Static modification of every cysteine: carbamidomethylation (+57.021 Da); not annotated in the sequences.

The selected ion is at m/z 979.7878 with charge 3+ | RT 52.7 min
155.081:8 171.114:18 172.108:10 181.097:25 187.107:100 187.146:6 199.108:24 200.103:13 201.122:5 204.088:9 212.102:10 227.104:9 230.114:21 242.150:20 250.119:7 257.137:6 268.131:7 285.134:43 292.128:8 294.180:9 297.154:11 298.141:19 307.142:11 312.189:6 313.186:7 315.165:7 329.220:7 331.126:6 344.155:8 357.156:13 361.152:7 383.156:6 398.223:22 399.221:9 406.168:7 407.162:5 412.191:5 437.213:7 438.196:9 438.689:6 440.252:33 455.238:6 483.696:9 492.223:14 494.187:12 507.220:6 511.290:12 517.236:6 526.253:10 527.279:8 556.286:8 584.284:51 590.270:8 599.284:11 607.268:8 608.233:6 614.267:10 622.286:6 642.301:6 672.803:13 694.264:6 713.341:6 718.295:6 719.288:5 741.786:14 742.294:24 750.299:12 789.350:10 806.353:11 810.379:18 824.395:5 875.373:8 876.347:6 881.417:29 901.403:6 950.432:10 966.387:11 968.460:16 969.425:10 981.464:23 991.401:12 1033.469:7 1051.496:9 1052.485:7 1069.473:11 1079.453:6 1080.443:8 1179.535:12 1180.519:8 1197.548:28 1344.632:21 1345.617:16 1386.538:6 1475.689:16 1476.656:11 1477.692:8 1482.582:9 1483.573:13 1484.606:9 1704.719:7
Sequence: FHLGEPEASTQFMTQNYQDSPTLQAP (0.90)
Elemental formula: C129H189N33O44S | Monoisotopic mass: 2936.3287 Da | Error: +4.4 ppm | Bonds covered: 12 of 25 | Protein match: Phosphatidylethanolamine-binding protein 4 (PEBP4, Q96S96) | Position in protein: 184-209 | Protein's organism: Homo sapiens | Neutral mass: 2936.342 Da | Termini: one end was not made by the enzyme | Stretches of unproven order: F1-H2, P6-E7, T10-Q11, T14-L23, A25-P26
Fragment matches:
* 187.107 = y2
* 584.284 = b5
* 285.134 = b2
* 440.252 = PTLQ internal
* 881.417 = b8
* 1197.548 = b11
* 398.223 = b3
* 1344.632 = b12
* 298.141 = y3-17
* 810.379 = b7
* 968.460 = b9
* 1475.689 = b13
* 672.803 = b12^2+
* 494.187 = YQDS internal
* 1179.535 = b11-18
* 511.290 = y5-18
* 599.284 = b11^2+
* 297.154 = y3-18
* 526.253 = b10-18^2+
* 950.432 = b9-18
* 1051.496 = b10-18
* 1180.519 = b11-17
* 344.155 = TQN internal
* 556.286 = a5
* 590.270 = b11-18^2+
* 315.165 = y3
* 361.152 = MTQ internal
* 437.213 = HLGE internal
* 313.186 = LQA internal
* 901.403 = b16-17^2+
* 507.220 = TQNY internal
* 331.126 = QDS internal
* 257.137 = a2
* 455.238 = b4

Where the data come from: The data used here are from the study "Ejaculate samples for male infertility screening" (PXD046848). The sample was obtained from Homo sapiens. Experimental condition: material: seminal plasma; clinical group: healthy normozoospermic fertile. Digestion: trypsin. Note that the instrument was Q Exactive HF.